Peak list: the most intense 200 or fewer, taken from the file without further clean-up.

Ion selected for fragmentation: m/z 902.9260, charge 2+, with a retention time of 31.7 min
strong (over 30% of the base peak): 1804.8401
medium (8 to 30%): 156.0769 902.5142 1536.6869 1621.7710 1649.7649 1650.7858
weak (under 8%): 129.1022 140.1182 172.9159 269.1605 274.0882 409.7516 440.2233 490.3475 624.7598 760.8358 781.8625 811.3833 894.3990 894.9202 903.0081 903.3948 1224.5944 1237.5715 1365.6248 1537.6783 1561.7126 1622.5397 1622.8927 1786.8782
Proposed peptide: KDYYRYNFSQGNIH [probable, 90%]
Modifications: none | Precursor mass error: +2.5 ppm | Matched intensity: 76% | Bond coverage: 5 of 13 | Protein: Group IID secretory phospholipase A2 (PLA2G2D, Q9UNK4) | Protein positions: 83-96 | Taxon: Homo sapiens | Neutral mass: 1803.837 Da | Residues the ladder does not order: K1-D2, Y3-S9, G11-N12
Labelled peaks: 1804.8401 precursor; 1536.6869 b12; 1621.7710 a13; 1649.7649 b13; 156.0769 y1; 1561.7126 y12; 894.3990 precursor-NH3 2+; 1537.6783 b12 iso1; 1365.6248 b10; 269.1605 y2; 1237.5715 b9; 440.2233 y4

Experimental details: Taxon: Homo sapiens. Experimental condition: strain: C1R.B*07:02; material: B-lymphoblastoid cells; genotype: transfected with HLA-B*07:02; treatment: uninfected; extract: HLA class I peptides immunopurified with W6/32 antibody; fraction: pool 4. There was no protease digestion in this experiment. MS instrument: Q Exactive.